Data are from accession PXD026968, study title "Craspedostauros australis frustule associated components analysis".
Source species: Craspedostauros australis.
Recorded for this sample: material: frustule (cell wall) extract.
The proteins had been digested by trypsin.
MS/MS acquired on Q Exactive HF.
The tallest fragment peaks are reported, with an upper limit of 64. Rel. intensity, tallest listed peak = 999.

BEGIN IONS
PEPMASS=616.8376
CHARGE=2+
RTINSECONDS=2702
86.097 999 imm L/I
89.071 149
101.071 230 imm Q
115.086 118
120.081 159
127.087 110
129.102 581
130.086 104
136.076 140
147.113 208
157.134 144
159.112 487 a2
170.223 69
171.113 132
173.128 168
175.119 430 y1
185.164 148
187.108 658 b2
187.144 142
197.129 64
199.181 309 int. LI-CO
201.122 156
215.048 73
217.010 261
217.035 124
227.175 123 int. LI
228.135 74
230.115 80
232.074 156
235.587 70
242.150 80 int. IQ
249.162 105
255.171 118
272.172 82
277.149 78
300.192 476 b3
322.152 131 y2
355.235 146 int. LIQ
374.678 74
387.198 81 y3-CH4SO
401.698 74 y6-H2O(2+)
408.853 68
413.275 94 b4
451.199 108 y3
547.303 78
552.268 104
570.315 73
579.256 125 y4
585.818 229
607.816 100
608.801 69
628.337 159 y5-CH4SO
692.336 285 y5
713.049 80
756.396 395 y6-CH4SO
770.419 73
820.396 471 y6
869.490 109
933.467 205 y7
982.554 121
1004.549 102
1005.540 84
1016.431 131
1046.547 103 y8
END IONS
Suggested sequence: SVLIQLQEM[+15.9949]R - secure
Molecular formula: C52H93N15O17S
Calculated monoisotopic mass: 1231.6595 Da
Bonds covered: 8 of 9
Protein's organism: Craspedostauros australis
Measured neutral mass: 1231.661 Da